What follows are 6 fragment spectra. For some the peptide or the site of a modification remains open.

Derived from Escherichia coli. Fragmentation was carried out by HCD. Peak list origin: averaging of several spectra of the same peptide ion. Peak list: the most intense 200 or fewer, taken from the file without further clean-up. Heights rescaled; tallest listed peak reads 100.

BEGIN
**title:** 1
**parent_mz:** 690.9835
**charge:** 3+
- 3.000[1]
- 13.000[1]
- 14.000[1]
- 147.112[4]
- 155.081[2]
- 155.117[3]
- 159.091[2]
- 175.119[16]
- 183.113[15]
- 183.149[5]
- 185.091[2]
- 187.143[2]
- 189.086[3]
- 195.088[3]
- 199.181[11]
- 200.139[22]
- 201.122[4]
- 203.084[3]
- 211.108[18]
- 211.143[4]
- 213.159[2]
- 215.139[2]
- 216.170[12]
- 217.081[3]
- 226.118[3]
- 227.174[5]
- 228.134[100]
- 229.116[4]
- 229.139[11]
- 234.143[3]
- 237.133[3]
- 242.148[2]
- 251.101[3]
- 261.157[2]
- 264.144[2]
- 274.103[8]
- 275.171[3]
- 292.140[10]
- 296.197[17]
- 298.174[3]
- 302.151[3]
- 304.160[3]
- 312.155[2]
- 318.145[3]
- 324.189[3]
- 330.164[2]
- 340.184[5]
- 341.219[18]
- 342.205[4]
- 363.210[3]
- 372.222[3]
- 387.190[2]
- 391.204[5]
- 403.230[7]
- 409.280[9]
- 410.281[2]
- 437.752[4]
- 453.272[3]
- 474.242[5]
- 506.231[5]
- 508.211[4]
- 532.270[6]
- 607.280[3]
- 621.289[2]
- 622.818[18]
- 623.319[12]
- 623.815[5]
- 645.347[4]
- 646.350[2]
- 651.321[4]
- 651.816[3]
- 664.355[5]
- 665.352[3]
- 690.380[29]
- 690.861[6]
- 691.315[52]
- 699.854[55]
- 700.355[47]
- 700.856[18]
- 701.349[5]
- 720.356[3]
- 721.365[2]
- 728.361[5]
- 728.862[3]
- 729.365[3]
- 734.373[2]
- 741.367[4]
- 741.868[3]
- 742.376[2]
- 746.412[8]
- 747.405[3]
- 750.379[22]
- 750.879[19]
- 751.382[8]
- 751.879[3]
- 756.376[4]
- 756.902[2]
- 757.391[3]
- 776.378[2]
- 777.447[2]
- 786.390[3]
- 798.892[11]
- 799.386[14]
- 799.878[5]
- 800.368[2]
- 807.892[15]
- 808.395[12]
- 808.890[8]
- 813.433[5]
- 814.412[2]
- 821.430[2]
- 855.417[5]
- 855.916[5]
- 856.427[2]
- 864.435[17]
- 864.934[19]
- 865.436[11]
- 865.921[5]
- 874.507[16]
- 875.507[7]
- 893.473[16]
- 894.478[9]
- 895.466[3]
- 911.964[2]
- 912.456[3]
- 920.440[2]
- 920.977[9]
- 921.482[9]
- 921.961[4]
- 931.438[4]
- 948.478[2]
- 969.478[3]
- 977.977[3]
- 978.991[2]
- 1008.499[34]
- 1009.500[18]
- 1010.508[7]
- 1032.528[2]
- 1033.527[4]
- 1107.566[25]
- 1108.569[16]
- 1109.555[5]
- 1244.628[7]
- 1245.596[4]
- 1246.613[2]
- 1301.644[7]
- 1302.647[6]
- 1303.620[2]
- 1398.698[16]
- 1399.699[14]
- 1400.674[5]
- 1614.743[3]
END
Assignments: {"147.112": "y1", "275.171": "y2", "664.355": "y5", "777.447": "y6", "874.507": "y7", "437.752": "y7++", "274.103": "b3", "387.190": "b4", "665.352": "y5 iso1", "875.507": "y7 iso1"}
Suggested sequence: SGEIDMTN[Deamidated]NSM[Oxidation]PIELFQK
Estimated confidence: very weak
Close rivals: SGEIDM[Oxidation]TNN[Deamidated]SMPIELFQK (very weak); SGEIDM[Oxidation]TN[Deamidated]NSMPIELFQK (very weak)
The site of the modification is ambiguous.
Taxon: Escherichia coli

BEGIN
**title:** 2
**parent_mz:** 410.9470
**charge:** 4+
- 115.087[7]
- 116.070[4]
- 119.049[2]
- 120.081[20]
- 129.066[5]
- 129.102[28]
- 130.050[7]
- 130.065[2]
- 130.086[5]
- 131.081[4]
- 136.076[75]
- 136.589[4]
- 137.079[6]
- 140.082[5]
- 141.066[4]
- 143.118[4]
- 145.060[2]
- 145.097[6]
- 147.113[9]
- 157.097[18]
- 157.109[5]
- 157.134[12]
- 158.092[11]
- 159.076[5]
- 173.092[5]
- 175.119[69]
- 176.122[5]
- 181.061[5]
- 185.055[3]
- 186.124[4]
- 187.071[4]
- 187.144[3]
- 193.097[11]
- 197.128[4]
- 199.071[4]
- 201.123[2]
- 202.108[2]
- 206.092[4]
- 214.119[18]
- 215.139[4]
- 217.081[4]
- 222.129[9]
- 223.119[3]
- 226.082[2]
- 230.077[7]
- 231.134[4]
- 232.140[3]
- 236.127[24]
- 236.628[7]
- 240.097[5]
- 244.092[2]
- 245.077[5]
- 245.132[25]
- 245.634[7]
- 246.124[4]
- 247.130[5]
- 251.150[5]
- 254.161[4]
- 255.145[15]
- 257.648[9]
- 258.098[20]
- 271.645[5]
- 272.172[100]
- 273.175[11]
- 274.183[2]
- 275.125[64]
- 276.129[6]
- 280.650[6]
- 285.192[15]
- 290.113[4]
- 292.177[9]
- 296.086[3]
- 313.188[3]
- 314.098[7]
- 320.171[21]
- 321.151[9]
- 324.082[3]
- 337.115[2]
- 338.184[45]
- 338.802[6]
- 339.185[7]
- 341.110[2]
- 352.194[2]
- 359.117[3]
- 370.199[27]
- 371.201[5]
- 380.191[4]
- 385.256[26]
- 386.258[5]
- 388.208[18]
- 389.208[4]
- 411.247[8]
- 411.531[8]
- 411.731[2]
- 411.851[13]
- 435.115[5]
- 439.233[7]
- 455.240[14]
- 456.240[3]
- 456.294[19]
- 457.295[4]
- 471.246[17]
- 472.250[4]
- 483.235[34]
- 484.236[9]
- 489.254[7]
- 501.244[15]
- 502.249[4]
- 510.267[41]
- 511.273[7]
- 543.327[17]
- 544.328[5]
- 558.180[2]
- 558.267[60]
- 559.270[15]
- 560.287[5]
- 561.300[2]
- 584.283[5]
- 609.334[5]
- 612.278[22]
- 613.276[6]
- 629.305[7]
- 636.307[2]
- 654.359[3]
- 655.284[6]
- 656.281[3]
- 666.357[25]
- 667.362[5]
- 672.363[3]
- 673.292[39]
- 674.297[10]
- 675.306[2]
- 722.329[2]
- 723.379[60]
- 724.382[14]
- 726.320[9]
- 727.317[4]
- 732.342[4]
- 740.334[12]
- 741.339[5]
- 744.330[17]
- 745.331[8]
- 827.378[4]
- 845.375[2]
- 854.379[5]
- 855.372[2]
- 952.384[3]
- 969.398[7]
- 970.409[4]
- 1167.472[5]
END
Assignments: {"175.119": "y1", "272.172": "y2", "136.589": "y2++", "385.256": "y3", "456.294": "y4", "543.327": "y5", "672.363": "y6", "320.171": "b2", "483.235": "b3", "612.278": "b4", "740.334": "b5", "854.379": "b6", "969.398": "b7", "157.109": "y1-H2O", "158.092": "y1-NH3", "254.161": "y2-H2O", "255.145": "y2-NH3", "654.359": "y6-H2O", "722.329": "b5-H2O", "952.384": "b7-NH3", "1167.472": "b9-H2O", "292.177": "a2", "455.240": "a3", "584.283": "a4", "341.110": "internal NDE-H2O", "359.117": "internal NDE", "136.076": "Imm-Y", "137.079": "Imm-Y iso1", "176.122": "y1 iso1", "273.175": "y2 iso1", "274.183": "y2 iso2", "386.258": "y3 iso1", "456.240": "a3 iso1", "457.295": "y4 iso1", "484.236": "b3 iso1", "544.328": "y5 iso1", "613.276": "b4 iso1", "741.339": "b5 iso1", "855.372": "b6 iso1", "970.409": "b7 iso1"}
Suggested sequence: RYYEQNDESALPR
Estimated confidence: very strong
Share of listed intensity explained: 35% | Taxon: Escherichia coli

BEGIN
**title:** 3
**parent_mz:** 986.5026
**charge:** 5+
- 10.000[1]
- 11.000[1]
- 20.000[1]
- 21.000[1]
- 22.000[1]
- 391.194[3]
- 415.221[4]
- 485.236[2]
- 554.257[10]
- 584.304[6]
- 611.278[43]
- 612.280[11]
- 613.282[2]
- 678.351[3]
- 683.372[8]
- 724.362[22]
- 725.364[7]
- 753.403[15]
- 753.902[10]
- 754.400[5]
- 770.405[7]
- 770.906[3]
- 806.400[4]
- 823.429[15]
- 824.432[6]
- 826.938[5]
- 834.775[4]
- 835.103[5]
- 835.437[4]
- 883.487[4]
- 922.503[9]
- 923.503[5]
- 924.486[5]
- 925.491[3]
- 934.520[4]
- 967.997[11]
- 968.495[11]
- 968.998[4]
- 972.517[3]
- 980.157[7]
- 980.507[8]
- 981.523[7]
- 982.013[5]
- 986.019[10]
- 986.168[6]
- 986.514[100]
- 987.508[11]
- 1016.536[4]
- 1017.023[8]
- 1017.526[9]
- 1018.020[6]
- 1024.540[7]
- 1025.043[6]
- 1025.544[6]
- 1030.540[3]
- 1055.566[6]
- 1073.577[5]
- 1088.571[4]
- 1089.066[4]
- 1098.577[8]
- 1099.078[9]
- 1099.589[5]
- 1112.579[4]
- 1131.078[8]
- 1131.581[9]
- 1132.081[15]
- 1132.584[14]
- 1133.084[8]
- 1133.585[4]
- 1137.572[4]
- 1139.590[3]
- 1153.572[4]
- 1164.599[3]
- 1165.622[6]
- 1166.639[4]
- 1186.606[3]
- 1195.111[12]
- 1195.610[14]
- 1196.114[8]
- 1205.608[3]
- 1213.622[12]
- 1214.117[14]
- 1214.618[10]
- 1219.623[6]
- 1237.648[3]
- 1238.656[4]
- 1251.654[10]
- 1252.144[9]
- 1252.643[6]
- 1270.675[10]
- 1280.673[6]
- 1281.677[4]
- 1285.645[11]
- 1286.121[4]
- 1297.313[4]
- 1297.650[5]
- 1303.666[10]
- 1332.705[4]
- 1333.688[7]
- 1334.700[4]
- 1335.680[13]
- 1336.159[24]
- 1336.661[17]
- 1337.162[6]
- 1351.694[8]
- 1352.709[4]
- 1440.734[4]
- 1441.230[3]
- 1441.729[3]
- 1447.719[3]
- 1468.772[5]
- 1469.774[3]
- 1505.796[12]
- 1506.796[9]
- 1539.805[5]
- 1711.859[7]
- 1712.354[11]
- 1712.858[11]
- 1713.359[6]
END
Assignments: {"391.194": "y3", "554.257": "y4", "611.278": "y5", "724.362": "y6", "922.503": "y8", "1165.622": "y11", "1280.673": "y12", "1505.796": "y14", "753.403": "y14++", "1270.675": "y23++", "415.221": "b4", "1137.572": "b10", "1351.694": "b12", "981.523": "b18++", "1017.023": "b19++", "678.351": "b19+++", "1073.577": "b20++", "1131.078": "b21++", "1195.111": "b22++", "1251.654": "b23++", "834.775": "b23+++", "1440.734": "b26++", "1016.536": "y19-NH3++", "1205.608": "y22-NH3++", "1333.688": "b12-H2O", "972.517": "b18-H2O++", "1186.606": "b22-NH3++", "986.514": "precursor^5", "485.236": "internal PKDGS", "584.304": "internal PKDGSV", "612.280": "y5 iso1", "613.282": "y5 iso2", "725.364": "y6 iso1", "753.902": "y14++ iso1", "754.400": "y14++ iso2", "835.103": "b23+++ iso1", "835.437": "b23+++ iso2", "923.503": "y8 iso1", "982.013": "b18++ iso1", "1017.526": "b19++ iso1", "1018.020": "b19++ iso2", "1131.581": "b21++ iso1", "1132.081": "b21++ iso2", "1132.584": "b21++ iso3", "1166.639": "y11 iso1", "1195.610": "b22++ iso1", "1196.114": "b22++ iso2", "1252.144": "b23++ iso1", "1252.643": "b23++ iso2", "1281.677": "y12 iso1", "1334.700": "b12-H2O iso1", "1352.709": "b12 iso1", "1441.230": "b26++ iso1", "1441.729": "b26++ iso2", "1506.796": "y14 iso1"}
Suggested sequence: SDVLFNFN[Deamidated]KATLKPEGQAALDQLYSQLSN[Deamidated]LDPKDGSVVVLGYTDR
Estimated confidence: weak
Close rivals: SDVLFN[Deamidated]FNKATLKPEGQAALDQLYSQLSN[Deamidated]LDPKDGSVVVLGYTDR (very weak); SDVLFNFN[Deamidated]KATLKPEGQAALDQ[Deamidated]LYSQLSNLDPKDGSVVVLGYTDR (very weak)
The site of the modification is ambiguous.

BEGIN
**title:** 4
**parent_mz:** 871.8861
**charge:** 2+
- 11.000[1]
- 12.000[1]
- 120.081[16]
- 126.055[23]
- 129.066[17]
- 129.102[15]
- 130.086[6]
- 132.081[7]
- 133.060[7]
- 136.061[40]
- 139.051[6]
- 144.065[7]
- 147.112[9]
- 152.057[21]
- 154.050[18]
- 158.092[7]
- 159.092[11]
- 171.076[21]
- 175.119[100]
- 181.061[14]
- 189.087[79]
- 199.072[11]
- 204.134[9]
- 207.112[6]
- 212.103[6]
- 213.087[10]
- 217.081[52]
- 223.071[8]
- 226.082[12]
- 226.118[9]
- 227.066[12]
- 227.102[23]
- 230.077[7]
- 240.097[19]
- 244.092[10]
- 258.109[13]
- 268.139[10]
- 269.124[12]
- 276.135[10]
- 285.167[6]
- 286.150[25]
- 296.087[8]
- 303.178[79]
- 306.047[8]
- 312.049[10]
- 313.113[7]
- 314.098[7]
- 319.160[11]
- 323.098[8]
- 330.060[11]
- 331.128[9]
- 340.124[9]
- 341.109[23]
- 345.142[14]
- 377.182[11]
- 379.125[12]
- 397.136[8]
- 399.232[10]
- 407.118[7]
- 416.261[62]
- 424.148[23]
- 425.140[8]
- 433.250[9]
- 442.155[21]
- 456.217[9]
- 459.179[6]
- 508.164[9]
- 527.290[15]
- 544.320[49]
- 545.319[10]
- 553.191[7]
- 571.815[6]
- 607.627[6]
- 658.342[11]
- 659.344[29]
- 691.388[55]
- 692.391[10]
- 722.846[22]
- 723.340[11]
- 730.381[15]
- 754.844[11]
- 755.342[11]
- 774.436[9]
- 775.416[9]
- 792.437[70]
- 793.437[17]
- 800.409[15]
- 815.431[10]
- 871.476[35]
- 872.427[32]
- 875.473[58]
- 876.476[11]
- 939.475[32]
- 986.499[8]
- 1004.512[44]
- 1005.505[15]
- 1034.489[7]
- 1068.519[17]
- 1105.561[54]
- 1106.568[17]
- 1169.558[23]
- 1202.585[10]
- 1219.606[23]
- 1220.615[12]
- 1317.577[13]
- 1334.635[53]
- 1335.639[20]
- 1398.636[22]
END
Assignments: {"175.119": "y1", "303.178": "y2", "416.261": "y3", "544.320": "y4", "691.388": "y5", "792.437": "y6", "939.475": "y7", "1068.519": "y8", "1169.558": "y9", "1398.636": "y11", "217.081": "b2", "345.142": "b3", "459.179": "b4", "158.092": "y1-NH3", "285.167": "y2-H2O", "286.150": "y2-NH3", "399.232": "y3-NH3", "527.290": "y4-NH3", "774.436": "y6-H2O", "775.416": "y6-NH3", "875.473": "y7-CH4SO", "1004.512": "y8-CH4SO", "1105.561": "y9-CH4SO", "1334.635": "y11-CH4SO", "754.844": "y12-H2O++", "199.072": "b2-H2O", "442.155": "b4-NH3", "189.087": "a2", "230.077": "internal NN[Deamidated]", "240.097": "internal EQ-H2O", "258.109": "internal EQ", "276.135": "internal FQ", "313.113": "internal NN[Deamidated]T-H2O", "331.128": "internal NN[Deamidated]T", "377.182": "internal TFQ", "120.081": "Imm-F", "545.319": "y4 iso1", "692.391": "y5 iso1", "755.342": "y12-H2O++ iso1", "793.437": "y6 iso1", "876.476": "y7-CH4SO iso1", "1005.505": "y8-CH4SO iso1", "1106.568": "y9-CH4SO iso1", "1335.639": "y11-CH4SO iso1"}
Suggested sequence: SEQNN[Deamidated]TEM[Oxidation]TFQIQR
Estimated confidence: moderate
Close rivals: SEQN[Deamidated]NTEM[Oxidation]TFQIQR (very weak)
The site of the modification is ambiguous.
Taxon: Escherichia coli

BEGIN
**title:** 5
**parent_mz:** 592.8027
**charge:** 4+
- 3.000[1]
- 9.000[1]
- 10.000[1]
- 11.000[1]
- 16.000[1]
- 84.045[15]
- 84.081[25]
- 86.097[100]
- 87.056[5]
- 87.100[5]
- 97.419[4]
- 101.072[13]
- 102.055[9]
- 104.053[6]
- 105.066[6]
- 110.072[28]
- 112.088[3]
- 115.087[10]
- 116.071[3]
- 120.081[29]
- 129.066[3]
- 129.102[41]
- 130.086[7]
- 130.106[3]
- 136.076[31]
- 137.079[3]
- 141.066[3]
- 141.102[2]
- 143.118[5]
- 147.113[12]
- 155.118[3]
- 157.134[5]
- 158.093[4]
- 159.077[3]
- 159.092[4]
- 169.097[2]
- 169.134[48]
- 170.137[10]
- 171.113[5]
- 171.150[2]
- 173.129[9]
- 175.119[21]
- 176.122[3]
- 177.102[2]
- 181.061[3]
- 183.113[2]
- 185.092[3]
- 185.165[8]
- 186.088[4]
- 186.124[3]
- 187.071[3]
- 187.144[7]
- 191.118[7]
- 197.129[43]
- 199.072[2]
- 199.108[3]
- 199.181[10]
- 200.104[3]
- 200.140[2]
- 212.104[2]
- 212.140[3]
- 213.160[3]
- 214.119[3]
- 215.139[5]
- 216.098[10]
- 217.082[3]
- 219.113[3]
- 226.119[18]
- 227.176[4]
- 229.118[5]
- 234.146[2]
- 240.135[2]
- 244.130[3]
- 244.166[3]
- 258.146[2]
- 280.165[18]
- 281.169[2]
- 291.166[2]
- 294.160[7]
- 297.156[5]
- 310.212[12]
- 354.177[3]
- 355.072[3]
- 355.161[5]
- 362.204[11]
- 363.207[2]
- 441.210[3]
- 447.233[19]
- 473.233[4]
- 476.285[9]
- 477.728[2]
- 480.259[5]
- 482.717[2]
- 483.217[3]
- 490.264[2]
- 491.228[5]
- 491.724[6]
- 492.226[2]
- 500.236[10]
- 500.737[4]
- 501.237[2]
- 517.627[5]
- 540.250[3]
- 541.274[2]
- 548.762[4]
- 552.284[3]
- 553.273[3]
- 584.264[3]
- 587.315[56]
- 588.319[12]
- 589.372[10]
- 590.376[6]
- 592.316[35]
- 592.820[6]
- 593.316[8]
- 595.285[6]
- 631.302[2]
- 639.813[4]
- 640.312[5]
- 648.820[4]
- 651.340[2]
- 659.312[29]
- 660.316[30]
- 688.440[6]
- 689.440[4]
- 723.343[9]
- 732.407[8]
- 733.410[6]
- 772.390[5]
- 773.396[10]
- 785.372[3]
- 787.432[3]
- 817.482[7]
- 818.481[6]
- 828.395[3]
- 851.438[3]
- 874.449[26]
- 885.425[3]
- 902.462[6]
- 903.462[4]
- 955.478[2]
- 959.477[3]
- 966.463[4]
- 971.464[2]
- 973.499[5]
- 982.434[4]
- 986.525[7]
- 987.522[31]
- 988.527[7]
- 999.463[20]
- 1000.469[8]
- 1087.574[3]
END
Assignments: {"147.113": "y1", "234.146": "y2", "291.166": "y3", "362.204": "y4", "490.264": "y5", "587.315": "y6", "294.160": "y6++", "787.432": "y8", "902.462": "y9", "973.499": "y10", "216.098": "b2", "553.273": "b5", "828.395": "b7", "885.425": "b8", "999.463": "b9", "500.236": "b9++", "548.762": "b10++", "648.820": "b12++", "129.102": "y1-H2O", "130.086": "y1-NH3", "473.233": "y5-NH3", "955.478": "y10-H2O", "199.072": "b2-NH3", "982.434": "b9-NH3", "491.228": "b9-H2O++", "491.724": "b9-NH3++", "540.250": "b10-NH3++", "639.813": "b12-H2O++", "640.312": "b12-NH3++", "971.464": "a9", "297.156": "internal PQA", "354.177": "internal PQAG", "441.210": "internal PQAGS", "84.045": "Imm-Q-NH3", "84.081": "Imm-K-NH3", "86.097": "Imm-L/I", "87.056": "Imm-N", "101.072": "Imm-Q", "110.072": "Imm-H", "120.081": "Imm-F", "87.100": "Imm-L/I iso1", "130.106": "y1-H2O iso1", "363.207": "y4 iso1", "492.226": "b9-NH3++ iso1", "500.737": "b9++ iso1", "501.237": "b9++ iso2", "588.319": "y6 iso1", "903.462": "y9 iso1", "1000.469": "b9 iso1"}
Suggested sequence: SQTVHFQGNPVTVAN[Deamidated]SIPQAGSK
Estimated confidence: very strong
Share of listed intensity explained: 41% | Taxon: Escherichia coli

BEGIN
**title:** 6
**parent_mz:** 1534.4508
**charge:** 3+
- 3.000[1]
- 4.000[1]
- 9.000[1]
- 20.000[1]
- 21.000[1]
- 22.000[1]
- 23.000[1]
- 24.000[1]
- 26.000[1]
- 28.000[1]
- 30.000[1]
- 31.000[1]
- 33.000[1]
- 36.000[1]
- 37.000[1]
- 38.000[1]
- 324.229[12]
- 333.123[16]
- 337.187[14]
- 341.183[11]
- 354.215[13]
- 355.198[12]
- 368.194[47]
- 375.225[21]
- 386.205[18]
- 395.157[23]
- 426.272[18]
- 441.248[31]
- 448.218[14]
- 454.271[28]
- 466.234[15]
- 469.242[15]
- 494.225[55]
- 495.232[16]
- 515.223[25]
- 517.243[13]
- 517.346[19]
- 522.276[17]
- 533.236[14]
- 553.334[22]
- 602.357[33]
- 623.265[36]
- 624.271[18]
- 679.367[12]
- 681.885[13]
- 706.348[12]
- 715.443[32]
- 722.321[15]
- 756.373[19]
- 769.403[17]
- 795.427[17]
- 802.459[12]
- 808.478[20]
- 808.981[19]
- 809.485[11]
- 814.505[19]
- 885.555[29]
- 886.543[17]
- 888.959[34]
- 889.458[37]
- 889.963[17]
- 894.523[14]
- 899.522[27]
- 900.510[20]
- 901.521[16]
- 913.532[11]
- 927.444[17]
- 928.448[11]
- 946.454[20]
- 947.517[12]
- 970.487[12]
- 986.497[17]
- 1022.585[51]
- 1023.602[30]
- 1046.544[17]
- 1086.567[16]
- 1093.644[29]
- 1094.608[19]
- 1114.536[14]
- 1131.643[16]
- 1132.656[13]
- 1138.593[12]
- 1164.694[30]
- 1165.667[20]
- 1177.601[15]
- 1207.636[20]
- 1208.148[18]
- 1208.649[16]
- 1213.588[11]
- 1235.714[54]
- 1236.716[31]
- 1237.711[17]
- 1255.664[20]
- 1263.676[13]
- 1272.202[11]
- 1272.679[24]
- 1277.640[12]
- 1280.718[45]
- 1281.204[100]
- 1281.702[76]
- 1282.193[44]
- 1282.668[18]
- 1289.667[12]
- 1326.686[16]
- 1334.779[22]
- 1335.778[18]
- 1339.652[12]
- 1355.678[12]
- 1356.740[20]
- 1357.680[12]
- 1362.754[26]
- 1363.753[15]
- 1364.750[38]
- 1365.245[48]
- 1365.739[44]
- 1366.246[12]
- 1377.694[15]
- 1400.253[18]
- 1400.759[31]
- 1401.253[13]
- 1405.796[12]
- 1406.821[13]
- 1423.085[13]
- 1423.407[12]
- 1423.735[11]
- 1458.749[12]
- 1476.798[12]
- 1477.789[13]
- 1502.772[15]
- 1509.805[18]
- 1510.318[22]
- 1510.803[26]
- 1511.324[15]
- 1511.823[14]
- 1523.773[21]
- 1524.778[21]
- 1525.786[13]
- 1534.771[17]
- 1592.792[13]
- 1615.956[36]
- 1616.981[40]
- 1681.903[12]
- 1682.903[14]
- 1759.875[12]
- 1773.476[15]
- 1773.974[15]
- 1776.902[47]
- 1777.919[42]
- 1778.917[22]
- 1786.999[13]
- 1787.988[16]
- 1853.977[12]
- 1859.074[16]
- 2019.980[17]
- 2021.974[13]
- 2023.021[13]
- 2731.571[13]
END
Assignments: {"375.225": "y3", "602.357": "y5", "715.443": "y6", "814.505": "y7", "885.555": "y8", "1022.585": "y9", "1093.644": "y10", "1164.694": "y11", "1235.714": "y12", "1334.779": "y13", "1405.796": "y14", "1615.956": "y16", "808.478": "y16++", "1786.999": "y18", "1280.718": "y27++", "1364.750": "y29++", "1400.253": "y30++", "386.205": "b5", "533.236": "b6", "986.497": "b11", "1272.202": "y27-NH3++", "368.194": "b5-H2O", "469.242": "b6-CH4SO", "515.223": "b6-H2O", "333.123": "internal AGGM[Oxidation]", "337.187": "internal APAP", "355.198": "internal PLSG", "454.271": "internal PLSGV", "553.334": "internal PLSGVV", "808.981": "y16++ iso1", "809.485": "y16++ iso2", "1023.602": "y9 iso1", "1236.716": "y12 iso1", "1237.711": "y12 iso2", "1281.204": "y27++ iso1", "1281.702": "y27++ iso2", "1282.193": "y27++ iso3", "1335.778": "y13 iso1", "1365.245": "y29++ iso1", "1365.739": "y29++ iso2", "1366.246": "y29++ iso3", "1400.759": "y30++ iso1", "1401.253": "y30++ iso2", "1406.821": "y14 iso1", "1616.981": "y16 iso1", "1787.988": "y18 iso1"}
Suggested sequence: SLAGGM[Oxidation]PLSGVVGN[Deamidated]AN[Deamidated]IMDAPAPGGLGGTYAGNPLAVAAAHAVLNIIDK
Estimated confidence: weak
Close rivals: SLAGGM[Oxidation]PLSGVVGNAN[Deamidated]IMDAPAPGGLGGTYAGN[Deamidated]PLAVAAAHAVLNIIDK (very weak); SLAGGMPLSGVVGN[Deamidated]AN[Deamidated]IM[Oxidation]DAPAPGGLGGTYAGNPLAVAAAHAVLNIIDK (very weak); SLAGGM[Oxidation]PLSGVVGN[Deamidated]ANIMDAPAPGGLGGTYAGN[Deamidated]PLAVAAAHAVLNIIDK (very weak)
The site of the modification is ambiguous.
Taxon: Escherichia coli